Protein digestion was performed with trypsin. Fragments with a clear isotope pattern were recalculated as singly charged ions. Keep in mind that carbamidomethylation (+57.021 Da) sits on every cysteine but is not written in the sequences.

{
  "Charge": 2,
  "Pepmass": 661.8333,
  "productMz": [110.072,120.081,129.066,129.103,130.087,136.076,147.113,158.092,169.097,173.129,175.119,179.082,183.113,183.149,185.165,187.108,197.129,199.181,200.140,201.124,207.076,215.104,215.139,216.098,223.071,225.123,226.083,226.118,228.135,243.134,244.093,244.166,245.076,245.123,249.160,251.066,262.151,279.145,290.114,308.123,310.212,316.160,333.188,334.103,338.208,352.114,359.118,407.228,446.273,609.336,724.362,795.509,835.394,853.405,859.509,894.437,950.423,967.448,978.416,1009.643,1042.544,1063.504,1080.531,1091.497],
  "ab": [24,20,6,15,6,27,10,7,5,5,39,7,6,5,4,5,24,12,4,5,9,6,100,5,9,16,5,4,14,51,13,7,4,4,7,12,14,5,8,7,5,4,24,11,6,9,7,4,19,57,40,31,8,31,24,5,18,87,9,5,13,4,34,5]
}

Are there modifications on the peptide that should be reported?
Negative.

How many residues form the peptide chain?
Peptide length = 11 residues.

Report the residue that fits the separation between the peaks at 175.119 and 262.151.
The residue matching the gap of 87.032 is serine (S), residue mass 87.032.

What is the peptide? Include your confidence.
ELINEDYLASR - confident, 99%

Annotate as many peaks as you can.
136.076 imm. Y; 158.092 y1-NH3; 175.119 y1; 200.140 internal IN-CO; 215.139 a2; 216.098 internal NE-CO; 225.123 b2-H2O; 226.083 internal NE-H2O; 228.135 internal IN; 243.134 b2; 244.093 internal NE; 245.076 internal ED; 245.123 y2-NH3; 262.151 y2; 316.160 y3-NH3; 333.188 y3; 338.208 b3-H2O; 359.118 internal NED; 446.273 y4; 609.336 y5; 724.362 y6; 835.394 y7-H2O; 853.405 y7; 950.423 y8-NH3; 967.448 y8; 1063.504 y9-NH3; 1080.531 y9

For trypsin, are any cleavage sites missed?
No, none.

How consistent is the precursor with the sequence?
Taking 661.8330 as the calculated m/z, the error equals +0.5 ppm.